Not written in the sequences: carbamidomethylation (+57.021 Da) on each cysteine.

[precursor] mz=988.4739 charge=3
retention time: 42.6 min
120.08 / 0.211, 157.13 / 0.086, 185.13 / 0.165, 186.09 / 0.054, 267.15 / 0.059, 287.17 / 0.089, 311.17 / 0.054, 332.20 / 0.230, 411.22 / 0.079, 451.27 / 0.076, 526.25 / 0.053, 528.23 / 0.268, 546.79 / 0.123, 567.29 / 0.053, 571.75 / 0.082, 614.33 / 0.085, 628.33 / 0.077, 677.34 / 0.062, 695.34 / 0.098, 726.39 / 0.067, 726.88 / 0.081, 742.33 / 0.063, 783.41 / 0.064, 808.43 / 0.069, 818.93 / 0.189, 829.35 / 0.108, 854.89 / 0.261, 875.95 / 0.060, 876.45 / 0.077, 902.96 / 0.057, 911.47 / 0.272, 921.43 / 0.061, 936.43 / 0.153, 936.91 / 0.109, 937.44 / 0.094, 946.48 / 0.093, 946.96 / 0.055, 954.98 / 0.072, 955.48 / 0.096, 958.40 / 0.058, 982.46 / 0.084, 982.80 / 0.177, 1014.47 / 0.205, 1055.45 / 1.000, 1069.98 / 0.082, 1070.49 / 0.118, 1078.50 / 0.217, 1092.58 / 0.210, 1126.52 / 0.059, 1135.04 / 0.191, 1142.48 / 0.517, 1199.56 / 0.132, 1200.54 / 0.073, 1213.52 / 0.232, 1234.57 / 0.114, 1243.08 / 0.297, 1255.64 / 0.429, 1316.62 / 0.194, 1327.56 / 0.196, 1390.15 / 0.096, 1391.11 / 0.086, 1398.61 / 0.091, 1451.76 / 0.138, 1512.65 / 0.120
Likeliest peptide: LAFFSEIQRYPVNANASPESSEDYTK - high
Elemental formula: C132H195N33O45; Monoisotopic mass: 2962.3985 Da; Bonds covered: 20 of 25
Fragment matches:
mz,ion
1055.45,y9
1142.48,y10
1255.64,b10
1243.08,y22^2
911.47,b16^2
528.23,y9^2
854.89,y16^2
1213.52,y11
332.20,b3
1078.50,y19^2
120.08,imm F
1092.58,b9
1014.47,y18^2
1327.56,y12
1316.62,y23^2
1135.04,y20^2
818.93,b14^2
982.80,parent-NH3^3
185.13,b2
936.43,y17^2
1451.76,b12
1199.56,y21^2
546.79,b9^2
1512.65,y14
1070.49,y19-NH3^2 M+1
1234.57,y22-NH3^2
829.35,y7
695.34,b6
955.48,b17^2 M+1
1390.15,y24^2
946.48,b17-NH3^2
1398.61,y13
157.13,a2
982.46,parent-H2O^3
571.75,y10^2
1069.98,y19-NH3^2
411.22,y3
876.45,b15^2 M+1
628.33,b10^2
954.98,b17^2
808.43,b7
726.39,b12^2
783.41,b13^2
742.33,y6
875.95,b15^2
1126.52,y20-NH3^2
958.40,y8
902.96,b16-NH3^2
186.09,int NA
311.17,int PVN
567.29,int PVNANA
526.25,y4

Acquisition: These are HCD spectra. The sample consists of synthetic peptides.